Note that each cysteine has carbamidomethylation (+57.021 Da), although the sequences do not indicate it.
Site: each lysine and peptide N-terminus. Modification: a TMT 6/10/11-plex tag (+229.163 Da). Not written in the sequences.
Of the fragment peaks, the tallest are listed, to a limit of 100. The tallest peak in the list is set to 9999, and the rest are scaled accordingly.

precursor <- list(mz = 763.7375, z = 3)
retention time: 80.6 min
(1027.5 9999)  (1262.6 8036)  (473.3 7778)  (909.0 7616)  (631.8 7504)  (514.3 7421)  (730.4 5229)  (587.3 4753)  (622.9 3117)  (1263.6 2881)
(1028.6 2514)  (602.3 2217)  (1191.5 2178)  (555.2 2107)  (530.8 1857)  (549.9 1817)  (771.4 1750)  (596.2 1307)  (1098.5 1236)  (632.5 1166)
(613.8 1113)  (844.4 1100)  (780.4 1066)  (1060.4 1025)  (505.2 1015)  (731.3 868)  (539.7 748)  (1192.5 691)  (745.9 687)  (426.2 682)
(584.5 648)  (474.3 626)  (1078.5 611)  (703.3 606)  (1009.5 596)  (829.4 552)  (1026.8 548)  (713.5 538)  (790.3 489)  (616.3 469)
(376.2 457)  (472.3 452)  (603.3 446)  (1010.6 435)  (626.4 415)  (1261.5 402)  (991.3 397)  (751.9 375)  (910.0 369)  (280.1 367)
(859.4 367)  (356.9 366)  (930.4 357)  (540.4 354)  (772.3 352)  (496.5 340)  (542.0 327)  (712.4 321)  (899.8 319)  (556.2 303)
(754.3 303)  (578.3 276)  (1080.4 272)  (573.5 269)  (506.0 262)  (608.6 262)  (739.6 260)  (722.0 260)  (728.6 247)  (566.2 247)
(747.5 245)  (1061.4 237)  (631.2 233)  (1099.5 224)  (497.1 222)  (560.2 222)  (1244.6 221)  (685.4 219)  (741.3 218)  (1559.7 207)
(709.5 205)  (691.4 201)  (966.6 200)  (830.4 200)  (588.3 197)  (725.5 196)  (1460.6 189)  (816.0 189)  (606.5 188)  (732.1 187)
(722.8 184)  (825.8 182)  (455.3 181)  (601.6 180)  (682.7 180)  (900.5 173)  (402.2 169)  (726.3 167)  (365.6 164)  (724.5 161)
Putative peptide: EQESSSGGSLAPTVQEPK - very high, 99%
Modifications: only the fixed ones; Theoretical neutral mass: 2288.1902 Da; Precursor mass error: +0.2 ppm; Explained intensity: 80%; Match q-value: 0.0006; Taxon: Mus musculus; Neutral mass: 2288.191 Da
Ion assignments:
376.2 → y1
473.3 → y2
474.3 → y2 13C
514.3 → y7++
530.8 → b9-H2O++
539.7 → b9++
549.9 → y8++
587.3 → b10-H2O++
596.2 → b10++
602.3 → y3
603.3 → y3 13C
616.3 → b3
622.9 → b11-H2O++
631.8 → b11++
703.3 → b4
712.4 → y4-H2O
730.4 → y4
731.3 → y4 13C
771.4 → b14-H2O++
780.4 → b14++
790.3 → b5
829.4 → y5
830.4 → y5 13C
844.4 → b15++
859.4 → b6-H2O
909.0 → b16++
930.4 → y6
1027.5 → y7
1028.6 → y7 13C
1060.4 → b9-H2O
1078.5 → b9
1098.5 → y8
1099.5 → y8 13C
1191.5 → b10
1192.5 → b10 13C
1244.6 → b11-H2O
1262.6 → b11
1263.6 → b11 13C
1460.6 → b13
1559.7 → b14

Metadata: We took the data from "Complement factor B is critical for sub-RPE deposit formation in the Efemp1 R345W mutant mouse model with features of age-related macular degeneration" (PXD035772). The sample under study is from Mus musculus. Protease: trypsin. Data were collected with CID fragmentation on Orbitrap Fusion Lumos. Fragments were measured at unit resolution, so match them within 0.5 m/z.